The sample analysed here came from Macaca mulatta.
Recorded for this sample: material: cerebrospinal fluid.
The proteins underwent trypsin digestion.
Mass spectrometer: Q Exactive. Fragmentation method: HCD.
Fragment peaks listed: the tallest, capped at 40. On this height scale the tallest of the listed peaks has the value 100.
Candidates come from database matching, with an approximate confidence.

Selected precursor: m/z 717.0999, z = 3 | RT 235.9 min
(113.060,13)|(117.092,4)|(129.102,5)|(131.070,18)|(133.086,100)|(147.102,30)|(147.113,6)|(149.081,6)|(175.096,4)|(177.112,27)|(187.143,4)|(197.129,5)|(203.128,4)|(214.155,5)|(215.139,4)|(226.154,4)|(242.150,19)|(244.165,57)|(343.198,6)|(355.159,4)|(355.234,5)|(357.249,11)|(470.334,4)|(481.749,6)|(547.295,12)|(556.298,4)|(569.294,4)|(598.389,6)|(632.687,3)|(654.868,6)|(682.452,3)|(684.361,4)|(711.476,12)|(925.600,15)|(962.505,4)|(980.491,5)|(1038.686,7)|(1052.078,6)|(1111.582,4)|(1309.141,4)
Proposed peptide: QLTPEQLSTLLTLLQLLPK (99%)
Modifications: none
Calculated monoisotopic mass: 2148.2770 Da
Error: +0.4 ppm
Intensity explained: 40%
Cleavages seen: 11 of 18
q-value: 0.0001
Ions assigned:
(113.060,13) <none>|(117.092,4) <none>|(129.102,5) <y1-18>|(131.070,18) <none>|(133.086,100) <none>|(147.102,30) <none>|(147.113,6) <y1>|(149.081,6) <none>|(175.096,4) <none>|(177.112,27) <none>|(187.143,4) <none>|(197.129,5) <none>|(203.128,4) <none>|(214.155,5) <a2>|(215.139,4) <none>|(226.154,4) <y2-18>|(242.150,19) <b2>|(244.165,57) <y2>|(343.198,6) <b3>|(355.159,4) <internal PEQ>|(355.234,5) <internal LLQ>|(357.249,11) <y3>|(470.334,4) <y4>|(481.749,6) <none>|(547.295,12) <none>|(556.298,4) <none>|(569.294,4) <b5>|(598.389,6) <y5>|(632.687,3) <none>|(654.868,6) <none>|(682.452,3) <none>|(684.361,4) <none>|(711.476,12) <y6>|(925.600,15) <y8>|(962.505,4) <none>|(980.491,5) <b9-18>|(1038.686,7) <y9>|(1052.078,6) <none>|(1111.582,4) <b10>|(1309.141,4) <none>